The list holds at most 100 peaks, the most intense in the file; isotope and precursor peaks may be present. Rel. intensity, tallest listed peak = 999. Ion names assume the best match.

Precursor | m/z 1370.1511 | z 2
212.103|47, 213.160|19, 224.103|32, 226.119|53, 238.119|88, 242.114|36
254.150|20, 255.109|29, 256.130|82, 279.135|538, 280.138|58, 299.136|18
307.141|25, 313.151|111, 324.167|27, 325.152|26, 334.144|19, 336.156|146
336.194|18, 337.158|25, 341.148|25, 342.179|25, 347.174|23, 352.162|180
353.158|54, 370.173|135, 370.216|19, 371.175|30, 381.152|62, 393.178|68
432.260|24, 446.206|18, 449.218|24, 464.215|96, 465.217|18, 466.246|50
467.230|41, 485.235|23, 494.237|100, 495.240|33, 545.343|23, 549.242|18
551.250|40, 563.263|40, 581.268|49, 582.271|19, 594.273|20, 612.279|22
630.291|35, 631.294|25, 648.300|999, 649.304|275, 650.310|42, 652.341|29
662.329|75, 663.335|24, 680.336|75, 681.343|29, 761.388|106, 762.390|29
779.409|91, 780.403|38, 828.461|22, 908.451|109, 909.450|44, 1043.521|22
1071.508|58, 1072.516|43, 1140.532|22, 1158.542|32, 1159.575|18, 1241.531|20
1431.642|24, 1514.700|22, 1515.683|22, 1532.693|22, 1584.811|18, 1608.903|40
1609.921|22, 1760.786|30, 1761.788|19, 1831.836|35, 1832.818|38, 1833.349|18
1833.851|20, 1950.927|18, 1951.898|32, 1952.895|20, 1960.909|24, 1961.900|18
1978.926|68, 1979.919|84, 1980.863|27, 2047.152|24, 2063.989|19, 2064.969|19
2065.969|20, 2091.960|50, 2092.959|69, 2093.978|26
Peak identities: 648.300 [y7], 279.135 [y2], 649.304 [y7+i], 336.156 [y3], 370.173 [int(PSAGG)], 313.151 [int(PSAG)], 908.451 [b9], 761.388 [y8], 494.237 [b5], 464.215 [y5], 779.409 [b8], 238.119 [int(PSA-18)], 1979.919 [b19+i], 256.130 [int(PSA)], 680.336 [b7], 662.329 [b7-18], 2092.959 [b20+i], 393.178 [y4], 1978.926 [b19], 381.152 [b4], 1071.508 [b10], 280.138 [y2+i], 353.158 [a4], 2091.960 [b20], 581.268 [b6], 212.103 [int(GGP)], 909.450 [b9+i], 1072.516 [b10+i], 650.310 [y7+2i], 563.263 [b6-18], 551.250 [y6], 630.291 [y7-18], 1831.836 [b18], 495.240 [b5+i], 1158.542 [b11], 371.175 [int(PSAGG)+i], 1760.786 [b17], 652.341 [a7], 762.390 [y8+i], 681.343 [b7+i], 2093.978 [b20+2i], 337.158 [y3+i], 631.294 [y7-18+i], 1960.909 [y19], 663.335 [b7-18+i], 1431.642 [b14], 1140.532 [b11-18], 1514.700 [b15-18], 1043.521 [a10], 1532.693 [b15], 2063.989 [a20], 582.271 [b6+i], 1761.788 [b17+i], 465.217 [y5+i], 1961.900 [y19+i]
Likeliest peptide: GADHISVVEYSGSETLDAFIPSAGGPY
Confidence in the match: 0.99
Other possibilities: -
Formula: C122H179N29O43 | Calculated mass: 2738.2712 Da | Mass error: +6.0 ppm | Cleavages seen: 19 of 26 | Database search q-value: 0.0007 | Neutral mass: 2738.288 Da | Stretches of unproven order: G1-H4, G12-E14, L16-D17, P26-Y27

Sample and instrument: The sample derives from Nitrospira moscoviensis. The sample: strain: M-1; genome: NZ_CP011801.1; material: cells; medium: NOB mineral salts medium with nitrite; setting: membrane bioreactor, steady state; extract: membrane protein fraction (DDM solubilised). Proteins were subjected to digestion with trypsin. These spectra were measured on Q Exactive.